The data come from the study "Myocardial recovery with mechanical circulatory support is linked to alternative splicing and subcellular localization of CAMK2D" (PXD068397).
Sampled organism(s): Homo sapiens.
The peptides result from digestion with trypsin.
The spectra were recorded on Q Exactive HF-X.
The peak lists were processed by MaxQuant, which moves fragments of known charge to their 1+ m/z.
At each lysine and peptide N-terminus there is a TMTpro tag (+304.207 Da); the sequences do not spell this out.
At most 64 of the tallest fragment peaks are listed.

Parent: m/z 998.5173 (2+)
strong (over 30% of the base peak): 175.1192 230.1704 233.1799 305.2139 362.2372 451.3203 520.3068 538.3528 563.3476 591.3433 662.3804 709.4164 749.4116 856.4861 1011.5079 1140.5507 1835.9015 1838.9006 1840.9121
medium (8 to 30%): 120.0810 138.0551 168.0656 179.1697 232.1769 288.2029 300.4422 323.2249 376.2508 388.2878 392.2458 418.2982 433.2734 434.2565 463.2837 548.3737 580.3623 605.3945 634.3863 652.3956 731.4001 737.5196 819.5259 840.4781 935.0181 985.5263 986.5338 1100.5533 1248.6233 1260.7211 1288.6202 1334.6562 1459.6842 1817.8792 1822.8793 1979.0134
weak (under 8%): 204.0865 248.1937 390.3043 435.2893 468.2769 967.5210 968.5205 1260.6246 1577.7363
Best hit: GTGAASFDEFGNSK
Estimated probability: 99%
Modifications: only the fixed ones
Molecular formula: C75[13C]14H136N18[15N]4O29
Mass error: +0.3 ppm
Explained intensity: 52%
Bond coverage: 13 of 13
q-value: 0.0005
Protein match: Transcription initiation factor IIB (GTF2B, Q00403)
Protein positions: 87-100
Taxon: Homo sapiens
Neutral mass: 1995.020 Da
Stretches of unproven order: none
Annotated peaks:
120.0810  imm. F
305.2139  whole tag
362.2372  b1
435.2893  a2
451.3203  y1
463.2837  b2
520.3068  b3
538.3528  y2
563.3476  a4
591.3433  b4
634.3863  y3-H2O
652.3956  y3
662.3804  b5
709.4164  y4
731.4001  b6-H2O
749.4116  b6
856.4861  y5
967.5210  y6-H2O
968.5205  y6-H2O 13C
985.5263  y6
1011.5079  b8
1100.5533  y7
1140.5507  b9
1334.6562  y9